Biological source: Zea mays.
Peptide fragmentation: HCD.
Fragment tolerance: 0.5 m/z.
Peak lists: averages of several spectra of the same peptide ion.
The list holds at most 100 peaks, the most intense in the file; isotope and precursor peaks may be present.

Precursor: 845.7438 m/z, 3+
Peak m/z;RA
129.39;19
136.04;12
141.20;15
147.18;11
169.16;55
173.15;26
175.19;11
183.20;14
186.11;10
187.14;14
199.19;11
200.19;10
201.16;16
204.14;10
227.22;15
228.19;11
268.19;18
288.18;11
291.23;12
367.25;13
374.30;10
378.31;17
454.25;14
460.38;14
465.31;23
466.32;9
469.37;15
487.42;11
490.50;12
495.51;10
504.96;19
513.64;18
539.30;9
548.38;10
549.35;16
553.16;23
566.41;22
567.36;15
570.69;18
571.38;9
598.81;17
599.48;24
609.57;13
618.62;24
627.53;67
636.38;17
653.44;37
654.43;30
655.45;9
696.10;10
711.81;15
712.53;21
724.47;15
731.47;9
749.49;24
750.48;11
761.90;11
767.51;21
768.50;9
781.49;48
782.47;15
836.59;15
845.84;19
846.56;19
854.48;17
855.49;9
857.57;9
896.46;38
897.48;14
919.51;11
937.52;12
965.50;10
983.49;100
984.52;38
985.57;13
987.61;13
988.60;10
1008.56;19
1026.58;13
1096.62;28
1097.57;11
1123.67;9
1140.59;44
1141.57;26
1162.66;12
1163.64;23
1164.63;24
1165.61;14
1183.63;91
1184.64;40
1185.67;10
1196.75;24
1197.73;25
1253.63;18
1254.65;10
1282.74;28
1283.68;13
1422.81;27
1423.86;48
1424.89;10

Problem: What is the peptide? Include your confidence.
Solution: DNHSLSLSTANLVSISDGASTSSSGK (99%)

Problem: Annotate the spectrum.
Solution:
147.18 → y_1
204.14 → y_2
291.23 → y_3
367.25 → b_3
378.31 → y_4
454.25 → b_4
465.31 → y_5
466.32 → y_5 isotope
539.30 → a_5
548.38 → y_6-H2O
549.35 → b_5-H2O or y_6-NH3
566.41 → y_6
627.53 → b_12++
636.38 → b_6-H2O or y_7-NH3
653.44 → y_7
724.47 → y_8
749.49 → b_7-H2O
750.48 → b_7-H2O isotope
767.51 → b_7
768.50 → b_7 isotope
781.49 → y_9
782.47 → y_9 isotope
854.48 → b_8
855.49 → b_8 isotope
896.46 → y_10
897.48 → y_10 isotope
937.52 → b_9-H2O
965.50 → y_11-H2O
983.49 → y_11
984.52 → y_11 isotope
1008.56 → b_10-H2O
1026.58 → b_10
1096.62 → y_12
1097.57 → y_12 isotope
1140.59 → b_11
1141.57 → b_11 isotope
1183.63 → y_13
1184.64 → y_13 isotope
1253.63 → b_12
1254.65 → b_12 isotope
1282.74 → y_14
1283.68 → y_14 isotope

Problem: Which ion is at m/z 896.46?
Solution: The peak at m/z 896.46 is the ion y_10, which here means the last 10 residues (DGASTSSSGK), charge 1+.

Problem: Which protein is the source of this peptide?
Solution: Organelle RRM domain-containing protein 1, chloroplastic (ORRM1, C0HFE5), residues 166 to 191.